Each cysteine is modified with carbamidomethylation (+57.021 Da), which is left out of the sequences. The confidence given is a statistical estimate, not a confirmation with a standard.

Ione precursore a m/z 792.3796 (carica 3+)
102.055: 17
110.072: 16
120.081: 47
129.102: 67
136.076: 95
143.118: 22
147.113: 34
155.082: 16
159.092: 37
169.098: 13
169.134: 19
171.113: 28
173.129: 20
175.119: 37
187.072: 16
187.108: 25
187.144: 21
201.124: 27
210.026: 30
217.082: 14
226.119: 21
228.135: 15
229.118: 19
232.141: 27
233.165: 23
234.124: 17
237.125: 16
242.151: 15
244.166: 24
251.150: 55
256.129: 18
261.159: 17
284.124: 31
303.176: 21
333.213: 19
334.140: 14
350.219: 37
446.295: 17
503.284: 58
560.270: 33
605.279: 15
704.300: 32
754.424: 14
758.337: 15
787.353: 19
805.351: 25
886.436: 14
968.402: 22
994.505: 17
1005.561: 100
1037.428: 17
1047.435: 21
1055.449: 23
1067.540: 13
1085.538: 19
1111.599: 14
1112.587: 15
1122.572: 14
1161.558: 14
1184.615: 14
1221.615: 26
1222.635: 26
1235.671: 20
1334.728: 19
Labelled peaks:
y1	147.11
y3	333.21
y4	446.30
y9	1005.56
y9++	503.28
y11	1221.62
y18++	994.51
b7	704.30
b8	805.35
b9	968.40
b10	1055.45
y1-H2O	129.10
b2-H2O	226.12
b3-NH3	284.12
b8-H2O	787.35
b10-H2O	1037.43
internal PGEYL	560.27
Imm-E	102.06
Imm-Y	136.08
Call: KDGSCGVTYSVSEPGEYLISVK (high, 90%)
Mods: only the fixed ones; Theoretical neutral mass: 2374.1362 Da

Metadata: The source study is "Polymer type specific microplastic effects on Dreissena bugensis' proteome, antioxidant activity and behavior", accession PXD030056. Sample origin: Dreissena rostriformis bugensis. Experimental condition: material: digestive gland. The enzyme used for digestion was trypsin. Which instrument? Q Exactive HF-X.